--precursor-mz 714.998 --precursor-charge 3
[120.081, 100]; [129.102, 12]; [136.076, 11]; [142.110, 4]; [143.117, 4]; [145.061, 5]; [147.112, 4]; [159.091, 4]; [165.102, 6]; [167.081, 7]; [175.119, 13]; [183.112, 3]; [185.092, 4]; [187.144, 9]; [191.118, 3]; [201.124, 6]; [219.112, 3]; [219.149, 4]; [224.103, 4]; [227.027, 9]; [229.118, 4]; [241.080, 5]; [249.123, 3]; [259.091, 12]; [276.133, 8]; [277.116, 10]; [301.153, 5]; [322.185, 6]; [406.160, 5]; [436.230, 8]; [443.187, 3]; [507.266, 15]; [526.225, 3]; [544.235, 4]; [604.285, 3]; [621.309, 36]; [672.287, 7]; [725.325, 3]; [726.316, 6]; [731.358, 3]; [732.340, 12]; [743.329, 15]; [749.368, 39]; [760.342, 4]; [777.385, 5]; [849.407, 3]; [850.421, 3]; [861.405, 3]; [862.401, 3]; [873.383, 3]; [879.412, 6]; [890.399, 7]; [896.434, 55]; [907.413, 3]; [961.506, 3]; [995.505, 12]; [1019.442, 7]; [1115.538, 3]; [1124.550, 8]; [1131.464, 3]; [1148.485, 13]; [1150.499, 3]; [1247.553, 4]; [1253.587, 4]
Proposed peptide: (cam)-DKNEQAFEEVFQNANFR
Assignment confidence: toss-up
Alternative assignments: DK(cam)NEQAFEEVFQNANFR (long shot)
The doubt is over which residue is modified.
Neutral mass: 2141.972 Da
Identified fragments, assuming the first: imm. F = 120.081; a(1) = 145.061; y(1) = 175.119; int. AF-CO = 191.118; int. EV-CO = 201.124; int. AF = 219.112; int. EV = 229.118; int. EE-H2O = 241.080; int. FE-CO = 249.123; int. EE = 259.091; int. FQ = 276.133; int. FE = 277.116; b(2) = 301.153; y(2) = 322.185; int. FEE = 406.160; y(3) = 436.230; int. NEQA = 443.187; y(4) = 507.266; b(4)-H2O = 526.225; b(4) = 544.235; y(5)-NH3 = 604.285; y(5) = 621.309; b(5) = 672.287; b(6)-H2O = 725.325; y(6)-NH3 = 732.340; b(6) = 743.329; y(6) = 749.368; a(7) = 862.401; y(7)-NH3 = 879.412; b(7) = 890.399; y(7) = 896.434; y(8) = 995.505; b(8) = 1019.442; y(9) = 1124.550; b(9)-NH3 = 1131.464; b(9) = 1148.485; b(10) = 1247.553; y(10) = 1253.587

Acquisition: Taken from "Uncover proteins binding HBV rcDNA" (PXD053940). The biological material was derived from Homo sapiens. Recorded for this sample: strain: HepG2-NTCP-K7; material: cell extract; time: 5 min; extract: streptavidin bead pull-down, urea elution. Protein digestion was performed with trypsin. These are HCD spectra acquired on Orbitrap Exploris 480.